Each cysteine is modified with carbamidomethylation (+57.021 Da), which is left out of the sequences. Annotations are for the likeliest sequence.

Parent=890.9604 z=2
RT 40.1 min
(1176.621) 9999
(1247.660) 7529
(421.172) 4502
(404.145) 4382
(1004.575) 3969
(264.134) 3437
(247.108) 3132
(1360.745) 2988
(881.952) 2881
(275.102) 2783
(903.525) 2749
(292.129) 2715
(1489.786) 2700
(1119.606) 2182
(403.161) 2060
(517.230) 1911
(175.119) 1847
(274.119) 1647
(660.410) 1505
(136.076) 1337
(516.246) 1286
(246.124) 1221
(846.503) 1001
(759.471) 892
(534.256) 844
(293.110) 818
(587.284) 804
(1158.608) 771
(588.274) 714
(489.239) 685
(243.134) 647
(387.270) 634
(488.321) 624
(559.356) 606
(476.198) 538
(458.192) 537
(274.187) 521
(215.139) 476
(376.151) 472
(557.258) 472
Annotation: y1 (175.119), y2 (274.187), y3 (387.270), y4 (488.321), y5 (559.356), y6 (660.410), y7 (759.471), y8 (846.503), y9 (903.525), y10 (1004.575), y11 (1119.606), y12 (1176.621), y13 (1247.660), y14 (1360.745), y15 (1489.786), b2 (292.129), b3 (421.172), b4 (534.256), y12-H2O (1158.608), b2-H2O (274.119), b2-NH3 (275.102), b3-H2O (403.161), b3-NH3 (404.145), b4-H2O (516.246), b4-NH3 (517.230), b5-H2O (587.284), a2 (264.134), parent-H2O 2+ (881.952), internal TL (215.139), internal EL (243.134), imm. Y (136.076)
Best candidate: QYELAGDTGSVTATLVR
How sure: near certain
Mods: none | Elemental formula: C76H125N21O28 | Calculated monoisotopic mass: 1779.9003 Da | Mass error: +3.3 ppm | Explained intensity: 89% | Backbone bonds with an ion: 15 of 16 | Protein: Phytase (MXAN_5326, Q1D1J7) | Location: 171-187 | Organism: Myxococcus xanthus | Precursor neutral mass: 1779.906 Da

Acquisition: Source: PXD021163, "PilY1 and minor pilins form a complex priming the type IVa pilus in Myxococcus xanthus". The sample analysed here came from Myxococcus xanthus DK 1622. Experimental condition: strain: DK1622 derivative. For digestion, trypsin was used. The instrument was Q Exactive.